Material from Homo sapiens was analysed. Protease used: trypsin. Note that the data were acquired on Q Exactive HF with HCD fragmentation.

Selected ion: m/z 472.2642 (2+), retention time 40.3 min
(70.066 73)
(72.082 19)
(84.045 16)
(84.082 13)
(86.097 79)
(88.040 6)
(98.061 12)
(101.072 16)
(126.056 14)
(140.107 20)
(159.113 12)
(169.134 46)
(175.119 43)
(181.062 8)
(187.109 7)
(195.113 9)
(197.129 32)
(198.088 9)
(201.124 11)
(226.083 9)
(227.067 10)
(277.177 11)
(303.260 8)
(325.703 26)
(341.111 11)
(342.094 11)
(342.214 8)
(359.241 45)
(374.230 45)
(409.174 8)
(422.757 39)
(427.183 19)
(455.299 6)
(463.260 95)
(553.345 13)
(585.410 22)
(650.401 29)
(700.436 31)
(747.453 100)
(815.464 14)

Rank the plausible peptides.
{"QDDILK[+56.0262]R": "fairly high, 90%"}

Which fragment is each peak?
84.045 is imm Q-NH3; 86.097 is imm L/I; 88.040 is imm D; 101.072 is a1; 175.119 is y1; 226.083 is b2-H2O; 227.067 is b2-NH3; 341.111 is b3-H2O; 342.094 is b3-NH3; 342.214 is y2-NH3; 359.241 is y2; 455.299 is y3-NH3; 463.260 is precursor-H2O++; 585.410 is y4; 700.436 is y5; 815.464 is y6